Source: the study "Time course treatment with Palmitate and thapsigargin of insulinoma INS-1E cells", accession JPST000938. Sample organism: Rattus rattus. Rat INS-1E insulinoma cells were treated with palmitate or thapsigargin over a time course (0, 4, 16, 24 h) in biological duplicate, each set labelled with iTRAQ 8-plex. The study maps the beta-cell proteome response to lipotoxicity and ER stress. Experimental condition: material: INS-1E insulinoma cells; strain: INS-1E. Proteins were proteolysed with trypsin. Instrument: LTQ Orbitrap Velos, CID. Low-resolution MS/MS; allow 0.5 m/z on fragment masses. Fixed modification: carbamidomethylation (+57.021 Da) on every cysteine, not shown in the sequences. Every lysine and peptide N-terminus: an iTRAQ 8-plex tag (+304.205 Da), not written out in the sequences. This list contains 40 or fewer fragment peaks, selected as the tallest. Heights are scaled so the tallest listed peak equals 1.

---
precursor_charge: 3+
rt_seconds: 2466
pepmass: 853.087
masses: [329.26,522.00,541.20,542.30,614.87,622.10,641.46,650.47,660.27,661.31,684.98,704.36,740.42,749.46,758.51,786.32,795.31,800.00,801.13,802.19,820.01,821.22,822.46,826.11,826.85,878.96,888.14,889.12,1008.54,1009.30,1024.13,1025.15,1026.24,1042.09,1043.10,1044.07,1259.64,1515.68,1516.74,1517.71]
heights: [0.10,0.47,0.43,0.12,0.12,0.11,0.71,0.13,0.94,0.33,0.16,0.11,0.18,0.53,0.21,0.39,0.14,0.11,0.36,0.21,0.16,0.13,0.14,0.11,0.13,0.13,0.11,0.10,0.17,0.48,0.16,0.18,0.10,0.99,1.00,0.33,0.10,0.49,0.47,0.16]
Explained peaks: y3+ at 329.26, y5+ at 541.20, y5+ isotope at 542.30, b10++ at 614.87, b11-H2O++ at 641.46, b11++ at 650.47, b4+ at 660.27, b4+ isotope at 661.31, b12-H2O++ at 684.98, y6+ at 704.36, b13-H2O++ at 749.46, b13++ at 758.51, y7+ at 801.13, y7+ isotope at 802.19, y16-H2O++ at 820.01, b15-H2O++ or b15-NH3++ at 826.85, b16++ at 878.96, b18++ at 1009.30, b13+ at 1515.68, b13+ isotope at 1516.74
Sequences that fit:
1) ANGLPSGPETASEPGSPYPDGPR (confidence 90%)
Calculated mass: 2556.2399 Da
Explained intensity: 55%
Bonds covered: 8 of 22
Protein: Pleckstrin homology domain containing A6 (Plekha6, A0A8I6AI30)
Neutral mass: 2556.239 Da
Residues the ladder does not order: A1-L4, P5-T10, S12-E13, P14-S16, P19-D20, G21-R23